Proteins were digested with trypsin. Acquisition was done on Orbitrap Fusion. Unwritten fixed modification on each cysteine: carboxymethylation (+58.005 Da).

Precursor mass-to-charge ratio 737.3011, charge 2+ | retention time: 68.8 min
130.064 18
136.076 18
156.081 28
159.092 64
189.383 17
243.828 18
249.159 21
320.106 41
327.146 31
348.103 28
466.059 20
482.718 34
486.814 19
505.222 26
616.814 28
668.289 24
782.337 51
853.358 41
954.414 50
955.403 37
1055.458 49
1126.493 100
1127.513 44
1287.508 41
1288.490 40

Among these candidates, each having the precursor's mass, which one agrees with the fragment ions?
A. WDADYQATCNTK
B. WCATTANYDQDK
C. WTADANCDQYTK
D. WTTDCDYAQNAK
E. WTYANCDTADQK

Which one? B, WCATTANYDQDK.

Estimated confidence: 0.99
Peaks accounted for:
* 505.222 = y4
* 668.289 = y5
* 782.337 = y6
* 853.358 = y7
* 954.414 = y8
* 1055.458 = y9
* 1126.493 = y10
* 1287.508 = y11
* 348.103 = b2
* 320.106 = a2
* 136.076 = imm Y
* 159.092 = imm W